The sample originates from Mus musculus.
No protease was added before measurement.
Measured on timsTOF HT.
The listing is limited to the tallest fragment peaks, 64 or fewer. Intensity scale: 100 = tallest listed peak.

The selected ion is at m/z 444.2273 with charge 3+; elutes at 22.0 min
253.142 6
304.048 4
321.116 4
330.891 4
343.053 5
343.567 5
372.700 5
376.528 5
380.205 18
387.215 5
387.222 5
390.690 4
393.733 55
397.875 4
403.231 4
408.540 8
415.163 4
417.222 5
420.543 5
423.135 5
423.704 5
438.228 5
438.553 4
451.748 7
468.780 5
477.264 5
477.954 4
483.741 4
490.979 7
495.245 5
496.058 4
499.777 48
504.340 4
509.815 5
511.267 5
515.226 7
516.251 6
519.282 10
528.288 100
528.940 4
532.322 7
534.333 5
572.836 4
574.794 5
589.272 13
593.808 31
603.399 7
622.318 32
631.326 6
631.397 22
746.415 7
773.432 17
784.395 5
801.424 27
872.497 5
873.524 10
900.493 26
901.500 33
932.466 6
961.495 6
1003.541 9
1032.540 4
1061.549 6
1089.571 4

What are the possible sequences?
SGMGPDYRVLVH [very high, 99%]

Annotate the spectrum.
* 393.73 = y6++
* 901.50 = y7+
* 499.78 = y8++
* 528.29 = y9++
* 593.81 = y10++
* 622.32 = y11++
* 519.28 = y9-H2O++
* 438.55 = precursor-NH3+++
* 532.32 = int YRVL
* 631.33 = int PDYRV

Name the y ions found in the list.
y6, y7, y8, y9, y10 and y11.